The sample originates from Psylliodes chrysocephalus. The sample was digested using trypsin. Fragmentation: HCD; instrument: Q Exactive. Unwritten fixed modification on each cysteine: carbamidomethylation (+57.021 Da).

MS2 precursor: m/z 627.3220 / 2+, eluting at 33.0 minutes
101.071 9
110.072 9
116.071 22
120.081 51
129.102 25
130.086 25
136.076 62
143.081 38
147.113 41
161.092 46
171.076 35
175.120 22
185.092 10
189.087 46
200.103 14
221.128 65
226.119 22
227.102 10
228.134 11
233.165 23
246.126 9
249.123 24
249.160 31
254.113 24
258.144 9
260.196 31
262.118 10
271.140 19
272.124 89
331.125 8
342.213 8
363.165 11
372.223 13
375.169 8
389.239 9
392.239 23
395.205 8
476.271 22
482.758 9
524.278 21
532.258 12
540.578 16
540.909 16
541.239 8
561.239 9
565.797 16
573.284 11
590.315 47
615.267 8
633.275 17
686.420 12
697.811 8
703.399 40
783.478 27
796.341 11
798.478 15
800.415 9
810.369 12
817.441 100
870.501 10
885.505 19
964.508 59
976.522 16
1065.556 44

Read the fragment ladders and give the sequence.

At charge 2+, a precursor m/z of 627.3220 gives a neutral mass of 1252.629 Da.

y series, C-terminal residue first, counted from water plus a proton (19.018):
y1 147.113: +128.095 = K
y2 260.196: +113.083 = L/I
y3 389.239: +129.043 = E
y4 476.271: +87.032 = S
y5 590.315: +114.044 = N
y6 703.399: +113.084 = L/I
y7 817.441: +114.042 = N
y8 964.508: +147.067 = F
y9 1065.556: +101.048 = T
Subtract the last y ion from the whole peptide (MH+): 188.08 = a gap that may be G + M, or S + T (this step gives no order)

From these steps alone: [188.08 Da]TFNLNSELK. Mass does not tell L from I, so L stands for either.

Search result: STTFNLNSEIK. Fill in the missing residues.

- ST: calculated 188.080, observed 188.08
The whole peptide comes to 1252.630 Da, against 1252.629 measured.

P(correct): 0.99
Assigned peaks:
ion	m/z
y1	147.113
y2	260.196
y3	389.239
y4	476.271
y5	590.315
y6	703.399
y7	817.441
y8	964.508
y8²⁺	482.758
y9	1065.556
b2	189.087
y1-H2O	129.102
y1-NH3	130.086
y5-NH3	573.284
y7-NH3	800.415
y9-H2O²⁺	524.278
b2-H2O	171.076
b3-H2O	272.124
a2	161.092
int. TF-CO	221.128
int. NL	228.134
int. TF	249.123
int. FN	262.118
int. NSE	331.125
int. TFN	363.165
imm. F	120.081